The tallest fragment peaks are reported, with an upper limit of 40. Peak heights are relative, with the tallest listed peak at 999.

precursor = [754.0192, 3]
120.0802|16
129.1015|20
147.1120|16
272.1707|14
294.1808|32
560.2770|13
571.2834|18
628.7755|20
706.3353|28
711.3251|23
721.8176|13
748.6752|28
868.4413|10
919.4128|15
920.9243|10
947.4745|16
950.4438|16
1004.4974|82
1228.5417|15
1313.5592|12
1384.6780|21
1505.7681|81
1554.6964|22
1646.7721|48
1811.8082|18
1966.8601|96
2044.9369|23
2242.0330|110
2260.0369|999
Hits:
1. ASFNH(cam)FDKDHGGALGPEEFK, probability 60%
2. (cam)-ASFNHFDKDHGGALGPEEFK, probability 10%
The peaks do not settle the modification site.
Neutral mass: 2259.036 Da
Labelled peaks for the first candidate: immonium F (120.0802), y1-H2O (129.1015), y1 (147.1120), y2 (294.1808), y11²⁺ (571.2834), b10²⁺ (628.7755), y6 (706.3353), b17²⁺ (919.4128), y16²⁺ (920.9243), y9 (947.4745), y10 (1004.4974), b11 (1313.5592), y13 (1384.6780), b14 (1554.6964), y15 (1646.7721), b18 (1966.8601), precursor (2260.0369)

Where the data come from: The biological material was derived from Mus musculus. Experimental condition: material: CD4+ effector T cells; extract: Strep-Tactin affinity purification of PD-1 complexes. For digestion, trypsin was used. Run on Orbitrap Fusion Lumos. Where isotope peaks gave a fragment's charge, it was converted to its singly charged m/z.